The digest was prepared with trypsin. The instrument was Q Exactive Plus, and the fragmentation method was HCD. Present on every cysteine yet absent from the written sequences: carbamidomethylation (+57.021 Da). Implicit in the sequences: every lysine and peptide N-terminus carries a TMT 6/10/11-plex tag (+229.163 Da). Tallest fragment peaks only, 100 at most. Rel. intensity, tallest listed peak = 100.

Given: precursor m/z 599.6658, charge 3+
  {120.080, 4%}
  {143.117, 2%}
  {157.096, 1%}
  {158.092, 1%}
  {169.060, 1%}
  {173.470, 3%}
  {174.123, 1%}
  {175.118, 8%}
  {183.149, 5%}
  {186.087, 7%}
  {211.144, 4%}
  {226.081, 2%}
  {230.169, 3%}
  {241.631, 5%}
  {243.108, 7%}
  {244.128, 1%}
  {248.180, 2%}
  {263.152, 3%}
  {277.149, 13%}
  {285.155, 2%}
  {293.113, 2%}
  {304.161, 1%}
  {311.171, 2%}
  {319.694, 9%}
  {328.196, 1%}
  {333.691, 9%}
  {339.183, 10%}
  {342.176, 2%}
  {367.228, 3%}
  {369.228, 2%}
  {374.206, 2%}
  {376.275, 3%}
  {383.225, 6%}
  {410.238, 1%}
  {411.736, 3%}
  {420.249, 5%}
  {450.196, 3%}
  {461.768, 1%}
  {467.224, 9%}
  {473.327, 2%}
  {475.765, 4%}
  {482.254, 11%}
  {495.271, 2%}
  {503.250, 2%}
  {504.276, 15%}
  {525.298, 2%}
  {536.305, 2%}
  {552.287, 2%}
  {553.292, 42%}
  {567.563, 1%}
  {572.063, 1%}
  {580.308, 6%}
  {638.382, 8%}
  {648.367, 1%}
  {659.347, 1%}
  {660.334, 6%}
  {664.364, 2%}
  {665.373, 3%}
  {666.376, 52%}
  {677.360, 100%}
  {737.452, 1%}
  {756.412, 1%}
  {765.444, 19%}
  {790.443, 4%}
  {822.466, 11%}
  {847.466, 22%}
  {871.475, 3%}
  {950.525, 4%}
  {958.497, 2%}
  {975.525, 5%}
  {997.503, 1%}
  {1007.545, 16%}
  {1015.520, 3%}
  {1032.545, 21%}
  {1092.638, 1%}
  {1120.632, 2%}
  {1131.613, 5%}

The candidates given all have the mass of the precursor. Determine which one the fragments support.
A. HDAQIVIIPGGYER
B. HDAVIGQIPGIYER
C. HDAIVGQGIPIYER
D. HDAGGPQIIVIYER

Best fit: C

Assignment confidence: 99%
What each peak is:
677.36,y5
666.38,b4
553.29,b3
847.47,y7
1032.55,y9
765.44,b5
1007.55,b8
504.28,b8²⁺
277.15,b3²⁺
482.25,b2
822.47,b6
339.18,y5²⁺
467.22,y3
333.69,b4²⁺
638.38,a4
175.12,y1
186.09,internal GQ
243.11,internal GQG
580.31,y4
660.33,y5-NH3
383.23,b5²⁺
1131.61,y10
183.15,internal IP-CO
241.63,b2²⁺
975.53,y8
475.77,b7²⁺
790.44,y6
950.53,b7
211.14,internal IP
450.20,y3-NH3
1015.52,y9-NH3
411.74,b6²⁺
367.23,b1
230.17,tag ion
1120.63,b9
495.27,b8-H2O²⁺
342.18,internal VGQG
958.50,y8-NH3
503.25,internal PIYE
374.21,internal PIY
525.30,a3
285.16,internal VGQ
293.11,internal YE
737.45,a5
304.16,y2
158.09,y1-NH3
1092.64,a9
648.37,b4-H2O
659.35,y5-H2O
157.10,internal VG